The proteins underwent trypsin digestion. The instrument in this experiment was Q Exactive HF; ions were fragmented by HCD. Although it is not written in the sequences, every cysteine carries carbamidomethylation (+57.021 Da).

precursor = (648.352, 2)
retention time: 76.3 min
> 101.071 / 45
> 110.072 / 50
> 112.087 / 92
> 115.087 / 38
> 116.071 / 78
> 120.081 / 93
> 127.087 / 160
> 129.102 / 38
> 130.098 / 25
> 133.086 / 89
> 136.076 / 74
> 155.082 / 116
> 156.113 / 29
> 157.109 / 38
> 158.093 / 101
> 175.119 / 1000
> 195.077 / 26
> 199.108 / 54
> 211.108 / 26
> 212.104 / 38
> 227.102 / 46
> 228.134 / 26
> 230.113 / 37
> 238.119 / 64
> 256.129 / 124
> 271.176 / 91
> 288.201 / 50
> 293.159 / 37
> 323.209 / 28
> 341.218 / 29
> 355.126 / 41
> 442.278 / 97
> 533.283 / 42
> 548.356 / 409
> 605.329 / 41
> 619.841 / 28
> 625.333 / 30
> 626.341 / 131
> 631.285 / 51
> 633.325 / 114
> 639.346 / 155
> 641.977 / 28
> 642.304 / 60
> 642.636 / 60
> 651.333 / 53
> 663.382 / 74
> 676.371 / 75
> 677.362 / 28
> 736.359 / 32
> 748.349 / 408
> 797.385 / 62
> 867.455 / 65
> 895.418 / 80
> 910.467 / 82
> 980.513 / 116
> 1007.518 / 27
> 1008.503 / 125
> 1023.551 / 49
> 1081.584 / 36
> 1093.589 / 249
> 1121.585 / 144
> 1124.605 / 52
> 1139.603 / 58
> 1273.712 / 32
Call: GPTLLEDFILR + a sodium ion in place of a proton (+21.982 Da) (site open)
Estimated probability: 90%
Other contenders: none close
Precursor neutral mass: 1294.689 Da
Fragment ions: 175.119 y1, 288.201 y2, 548.356 y4, 663.382 y5, 619.841 y10++, 155.082 b2, 256.129 b3, 633.325 b6, 748.349 b7, 895.418 b8, 1008.503 b9, 1121.585 b10, 157.109 y1-H2O, 158.093 y1-NH3, 271.176 y2-NH3, 797.385 y6-NH3, 910.467 y7-NH3, 1023.551 y8-NH3, 1124.605 y9-NH3, 238.119 b3-H2O, 127.087 a2, 228.134 a3, 605.329 a6, 980.513 a9, 1093.589 a10, 639.346 p-H2O++, 199.108 internal PT, 112.087 immonium R-NH3, 120.081 immonium F